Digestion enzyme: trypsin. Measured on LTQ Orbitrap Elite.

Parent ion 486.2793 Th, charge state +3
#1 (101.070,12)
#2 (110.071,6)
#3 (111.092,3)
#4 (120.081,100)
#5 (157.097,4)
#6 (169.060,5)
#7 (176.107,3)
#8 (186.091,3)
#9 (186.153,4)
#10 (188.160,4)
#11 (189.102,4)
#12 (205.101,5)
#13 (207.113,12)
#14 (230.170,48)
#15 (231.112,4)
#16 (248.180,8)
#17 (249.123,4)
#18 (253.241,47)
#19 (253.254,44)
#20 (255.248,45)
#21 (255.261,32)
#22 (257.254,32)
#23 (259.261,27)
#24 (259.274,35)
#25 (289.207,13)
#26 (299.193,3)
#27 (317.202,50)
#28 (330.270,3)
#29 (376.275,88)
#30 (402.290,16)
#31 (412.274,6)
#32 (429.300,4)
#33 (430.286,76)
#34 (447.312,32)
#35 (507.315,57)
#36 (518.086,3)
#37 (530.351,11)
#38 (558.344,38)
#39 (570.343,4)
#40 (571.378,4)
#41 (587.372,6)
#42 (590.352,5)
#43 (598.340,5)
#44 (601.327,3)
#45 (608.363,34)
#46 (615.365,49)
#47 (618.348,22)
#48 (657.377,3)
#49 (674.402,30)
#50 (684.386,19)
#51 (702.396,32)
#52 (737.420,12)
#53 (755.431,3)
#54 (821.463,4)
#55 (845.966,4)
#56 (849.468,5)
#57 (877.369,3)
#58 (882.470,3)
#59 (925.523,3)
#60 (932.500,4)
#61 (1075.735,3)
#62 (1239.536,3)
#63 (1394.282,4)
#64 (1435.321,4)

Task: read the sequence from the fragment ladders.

With a charge of 3+, the precursor at m/z 486.2793 amounts to 1455.816 Da as a neutral molecule.

Reading from the C-terminal end, the y series starts at water plus a proton (19.018):
y1 376.275: +357.257 = K(+229.16)
y2 507.315: +131.040 = M
y3 608.363: +101.048 = T
y4 755.431: +147.068 = F
Mass difference, last y ion to MH+: 701.39 = an unassigned stretch

We read the b series from the N-terminus, starting from a proton (1.007):
b1 317.202: +316.195 = S with the terminal +229.16
b2 430.286: +113.084 = L/I
b3 558.344: +128.058 = Q
b4 615.365: +57.021 = G
b5 702.396: +87.031 = S
b6 849.468: +147.072 = F
What remains between the final b ion and the whole peptide (MH+, less water)? 589.34 = an unassigned stretch

The matched peptide is [TMT6plex]-SLQGSFTMK[TMT6plex], calculated mass 1455.816 Da. The steps do not tell L from I, so the letters chosen there are not shown by the ladders.

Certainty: 0.99
Peak assignments: 376.275 (y1+); 507.315 (y2+); 608.363 (y3+); 755.431 (y4+); 317.202 (b1+); 430.286 (b2+); 558.344 (b3+); 615.365 (b4+); 702.396 (b5+); 849.468 (b6+); 590.352 (y3-H2O+); 737.420 (y4-H2O+); 412.274 (b2-H2O+); 598.340 (b4-NH3+); 684.386 (b5-H2O+); 932.500 (b7-H2O+); 289.207 (a1+); 402.290 (a2+); 530.351 (a3+); 587.372 (a4+); 674.402 (a5+); 231.112 (internal FT-H2O); 249.123 (internal FT); 101.070 (immonium Q); 120.081 (immonium F); 230.170 (tag ion)